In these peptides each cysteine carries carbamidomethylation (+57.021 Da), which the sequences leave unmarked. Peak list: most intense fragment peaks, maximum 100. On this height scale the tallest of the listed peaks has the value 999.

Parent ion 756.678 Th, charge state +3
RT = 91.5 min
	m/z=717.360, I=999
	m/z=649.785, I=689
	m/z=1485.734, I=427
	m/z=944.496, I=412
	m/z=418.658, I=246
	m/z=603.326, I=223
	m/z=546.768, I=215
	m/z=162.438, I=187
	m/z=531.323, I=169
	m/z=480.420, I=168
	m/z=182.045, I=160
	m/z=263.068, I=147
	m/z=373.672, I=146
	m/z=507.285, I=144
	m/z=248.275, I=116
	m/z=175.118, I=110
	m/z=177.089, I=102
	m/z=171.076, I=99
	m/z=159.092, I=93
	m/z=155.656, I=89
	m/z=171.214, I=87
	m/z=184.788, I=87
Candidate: DM(ox)FNMKPEWENLNQSNVR
Estimated confidence: 0.85
Other contenders: something unlisted (0.15)
Mods: oxidation on M2; Chemical formula: C96H146N28O32S2; Monoisotopic mass: 2267.0099 Da; Backbone bonds with an ion: 6 of 17; Neutral mass: 2267.012 Da; Residues whose order the peaks leave open: D1-M2, F3-K6, P7-E10, N11-L12, Q14-V17
Assignments: y1 at 175.118; y5 at 603.326; y6 at 717.360; y8 at 944.496; y12 at 1485.734; b2 at 263.068; imm. W at 159.092

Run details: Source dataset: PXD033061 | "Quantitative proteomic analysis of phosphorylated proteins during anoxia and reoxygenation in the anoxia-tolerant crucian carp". The sample under study is from Carassius carassius. Conditions of this sample: material: brain; extract: phosphopeptides (TiO2 enrichment). Protein cleavage by trypsin. MS instrument: Q Exactive.